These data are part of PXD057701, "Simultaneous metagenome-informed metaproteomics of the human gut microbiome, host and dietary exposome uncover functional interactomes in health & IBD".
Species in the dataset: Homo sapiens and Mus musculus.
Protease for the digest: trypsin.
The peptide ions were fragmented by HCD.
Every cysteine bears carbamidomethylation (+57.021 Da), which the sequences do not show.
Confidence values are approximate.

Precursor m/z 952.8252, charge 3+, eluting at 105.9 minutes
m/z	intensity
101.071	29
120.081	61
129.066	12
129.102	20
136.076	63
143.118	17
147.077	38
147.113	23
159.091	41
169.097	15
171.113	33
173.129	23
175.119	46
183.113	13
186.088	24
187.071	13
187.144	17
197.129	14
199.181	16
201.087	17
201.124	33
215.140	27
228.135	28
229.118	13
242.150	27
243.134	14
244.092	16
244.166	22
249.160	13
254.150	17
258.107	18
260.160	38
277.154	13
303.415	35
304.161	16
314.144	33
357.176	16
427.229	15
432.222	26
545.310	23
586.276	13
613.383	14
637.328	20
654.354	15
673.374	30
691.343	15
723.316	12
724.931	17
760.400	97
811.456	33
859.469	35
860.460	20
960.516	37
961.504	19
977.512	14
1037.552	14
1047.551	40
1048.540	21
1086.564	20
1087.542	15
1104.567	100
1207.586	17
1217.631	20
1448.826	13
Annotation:
1104.567 y10
760.400 y6
175.119 y1
159.091 Imm-W
1047.551 y9
960.516 y8
859.469 y7
314.144 b3
201.124 TV internal
171.113 LG internal
673.374 y5
101.071 Imm-Q
228.135 LN internal
215.140 TL internal
242.150 QL internal
432.222 y3
186.088 b2
173.129 TV-CO internal
545.310 y4
1086.564 y10-H2O
1217.631 y11
637.328 b6-NH3
258.107 QE internal
143.118 LG-CO internal
187.144 TL-CO internal
357.176 LEN internal
304.161 y2
244.092 EN internal
1087.542 y10-NH3
427.229 b4
654.354 b6
197.129 TL-H2O internal
243.134 LE internal
183.113 TV-H2O internal
Peptide: GQQLNLNLLENWDTLGSTVSQLQER - 99%
PTMs: none | Elemental formula: C122H198N36O43 | Explained intensity: 60% | Cleavages seen: 15 of 24 | Order not fixed by the main ion series: G1-Q2, N5-L6, N7-T14